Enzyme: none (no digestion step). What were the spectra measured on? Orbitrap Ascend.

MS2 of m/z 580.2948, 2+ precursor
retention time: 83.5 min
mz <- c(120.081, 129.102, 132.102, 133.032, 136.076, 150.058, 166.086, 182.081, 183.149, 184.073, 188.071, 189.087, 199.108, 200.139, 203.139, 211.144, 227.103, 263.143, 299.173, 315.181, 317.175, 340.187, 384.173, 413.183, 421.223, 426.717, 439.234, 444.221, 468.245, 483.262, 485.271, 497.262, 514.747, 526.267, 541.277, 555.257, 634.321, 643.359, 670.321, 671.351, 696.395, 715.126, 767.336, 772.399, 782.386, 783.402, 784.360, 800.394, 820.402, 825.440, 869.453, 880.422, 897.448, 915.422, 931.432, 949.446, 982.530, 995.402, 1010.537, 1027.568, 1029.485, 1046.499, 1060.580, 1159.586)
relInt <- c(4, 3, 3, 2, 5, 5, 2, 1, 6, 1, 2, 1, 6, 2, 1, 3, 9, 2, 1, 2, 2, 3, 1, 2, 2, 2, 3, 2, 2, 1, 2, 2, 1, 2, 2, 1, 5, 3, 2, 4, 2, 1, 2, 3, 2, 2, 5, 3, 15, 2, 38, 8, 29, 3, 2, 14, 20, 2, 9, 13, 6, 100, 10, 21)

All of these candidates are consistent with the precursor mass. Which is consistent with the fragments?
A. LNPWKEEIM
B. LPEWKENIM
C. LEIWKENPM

B = LPEWKENIM. Number of matched b and y ions: 5 for A, 12 for B and 3 for C.

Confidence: 99%
Annotation:
150.058: y1
183.149: a2
199.108: internal-PE-CO
211.144: b2
227.103: internal-PE
263.143: y2
315.181: internal-WK
340.187: b3
413.183: internal-PEW
485.271: internal-KENI
514.747: y8-H2O++
526.267: b4
541.277: internal-PEWK
634.321: y5
670.321: internal-PEWKE
783.402: b6
784.360: internal-PEWKEN
820.402: y6
869.453: a7
880.422: b7-NH3
897.448: b7
931.432: y7-H2O
949.446: y7
1010.537: b8
1046.499: y8
1159.586: prec